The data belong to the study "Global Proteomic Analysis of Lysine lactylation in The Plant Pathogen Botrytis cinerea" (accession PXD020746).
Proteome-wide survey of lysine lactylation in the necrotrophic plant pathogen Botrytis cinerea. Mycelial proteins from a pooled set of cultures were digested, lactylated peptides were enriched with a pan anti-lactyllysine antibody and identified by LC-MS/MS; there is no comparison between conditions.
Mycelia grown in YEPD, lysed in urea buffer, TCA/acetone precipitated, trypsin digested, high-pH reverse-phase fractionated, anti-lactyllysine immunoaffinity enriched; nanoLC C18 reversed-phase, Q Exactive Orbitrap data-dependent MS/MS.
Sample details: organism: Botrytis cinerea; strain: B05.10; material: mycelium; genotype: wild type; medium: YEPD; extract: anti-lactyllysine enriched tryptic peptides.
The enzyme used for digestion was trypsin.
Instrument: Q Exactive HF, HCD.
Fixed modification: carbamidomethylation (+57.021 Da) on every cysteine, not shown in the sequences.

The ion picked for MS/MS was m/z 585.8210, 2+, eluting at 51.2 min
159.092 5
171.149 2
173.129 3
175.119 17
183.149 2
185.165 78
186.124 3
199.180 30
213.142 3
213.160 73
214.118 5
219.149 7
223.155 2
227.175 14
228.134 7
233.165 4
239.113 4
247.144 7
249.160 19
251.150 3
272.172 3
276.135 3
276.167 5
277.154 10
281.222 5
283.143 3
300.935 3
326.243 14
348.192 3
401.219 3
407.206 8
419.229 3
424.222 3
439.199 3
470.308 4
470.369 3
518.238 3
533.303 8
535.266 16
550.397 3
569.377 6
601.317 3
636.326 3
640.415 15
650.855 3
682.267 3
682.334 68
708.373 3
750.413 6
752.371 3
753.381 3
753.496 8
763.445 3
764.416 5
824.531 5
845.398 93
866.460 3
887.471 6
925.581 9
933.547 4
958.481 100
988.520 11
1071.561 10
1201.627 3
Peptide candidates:
1) VLIYFQMTR	tentative, 50%
2) VLLYFQMTR	tentative, 50%
Measured neutral mass: 1169.627 Da
Labelled peaks (top candidate):
mz,ion
958.481,y7
845.398,y6
185.165,a2
213.160,b2
682.334,y5
199.180,int. LI-CO
249.160,int. IY-CO
175.119,y1
535.266,y4
326.243,b3
227.175,int. LI
1071.561,y8
277.154,int. IY
407.206,y3
276.167,y2
439.199,int. YFQ
276.135,int. FQ
424.222,int. IYF
518.238,y4-NH3
Probable co-eluting peptide: VFTAIAVVVPR (2+, m/z 586.36): b2 247.144, y2 272.172, b3 348.192, b4 419.229, y4 470.308, y5 569.377, y6 640.415, y7 753.496, y8 824.531, y9 925.581